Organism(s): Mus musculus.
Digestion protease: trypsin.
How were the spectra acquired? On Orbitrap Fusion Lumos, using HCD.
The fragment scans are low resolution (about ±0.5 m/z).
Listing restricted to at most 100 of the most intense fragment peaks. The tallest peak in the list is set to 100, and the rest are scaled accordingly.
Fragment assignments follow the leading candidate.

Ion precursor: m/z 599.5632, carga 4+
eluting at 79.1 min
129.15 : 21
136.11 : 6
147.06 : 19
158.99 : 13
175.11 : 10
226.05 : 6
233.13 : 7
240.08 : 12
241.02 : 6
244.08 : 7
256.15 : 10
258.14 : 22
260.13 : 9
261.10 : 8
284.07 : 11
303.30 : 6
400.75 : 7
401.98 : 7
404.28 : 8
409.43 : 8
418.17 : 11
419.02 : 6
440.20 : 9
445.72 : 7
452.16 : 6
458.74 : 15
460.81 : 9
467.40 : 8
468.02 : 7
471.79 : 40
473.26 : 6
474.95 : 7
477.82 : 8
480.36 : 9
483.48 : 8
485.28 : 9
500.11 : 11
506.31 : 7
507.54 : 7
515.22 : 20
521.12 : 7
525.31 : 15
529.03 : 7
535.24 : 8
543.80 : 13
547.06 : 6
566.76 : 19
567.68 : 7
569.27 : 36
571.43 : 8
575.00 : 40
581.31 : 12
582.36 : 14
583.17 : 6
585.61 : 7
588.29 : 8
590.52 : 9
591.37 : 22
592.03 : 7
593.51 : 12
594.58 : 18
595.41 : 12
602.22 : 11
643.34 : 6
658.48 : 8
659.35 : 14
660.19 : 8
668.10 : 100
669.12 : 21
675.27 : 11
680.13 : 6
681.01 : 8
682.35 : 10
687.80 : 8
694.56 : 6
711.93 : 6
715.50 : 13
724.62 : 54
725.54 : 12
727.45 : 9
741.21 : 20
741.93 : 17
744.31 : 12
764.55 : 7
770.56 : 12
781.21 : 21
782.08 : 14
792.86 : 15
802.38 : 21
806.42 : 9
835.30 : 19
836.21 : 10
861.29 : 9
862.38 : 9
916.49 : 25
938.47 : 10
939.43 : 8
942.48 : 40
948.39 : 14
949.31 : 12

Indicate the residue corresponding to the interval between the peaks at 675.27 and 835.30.
The two peaks differ by 160.03; this matches cysteine (C) with carbamidomethylation, residue mass 160.03.

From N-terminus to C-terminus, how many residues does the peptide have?
Peptide length = 20 residues.

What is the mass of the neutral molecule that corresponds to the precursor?
2394.224 Da, found by subtracting 1.00728 from the m/z and multiplying the difference by 4.

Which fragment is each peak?
260.13 [y2]; 418.17 [y4]; 515.22 [y5]; 643.34 [y6]; 806.42 [y7]; 575.00 [y10²⁺]; 668.10 [y11²⁺]; 724.62 [y12²⁺]; 781.21 [y13²⁺]; 861.29 [y14²⁺]; 175.11 [b2]; 675.27 [b6]; 835.30 [b7]; 948.39 [b8]; 147.06 [y1 or a2]; 916.49 [y8-H2O or y15-H2O²⁺]; 136.11 [Imm-Y]; 158.99 [Imm-W]; 836.21 [b7 13C]

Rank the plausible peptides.
SSNKEEC[Carbamidomethyl]LLWVDKYKPASLK
Confidence in the match: confident, 99%

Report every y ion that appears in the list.
y2, y4, y5, y6, y7, y10, y11, y12, y13 and y14.

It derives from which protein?
Replication factor C subunit 1 (Rfc1, P35601), residues 561 to 580.

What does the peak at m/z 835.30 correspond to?
At m/z 835.30 the ion is b7, which denotes the first 7 residues (SSNKEEC), charge 1+.

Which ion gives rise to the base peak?
m/z 668.10 represents y11²⁺, namely the last 11 residues (WVDKYKPASLK), charge 2+.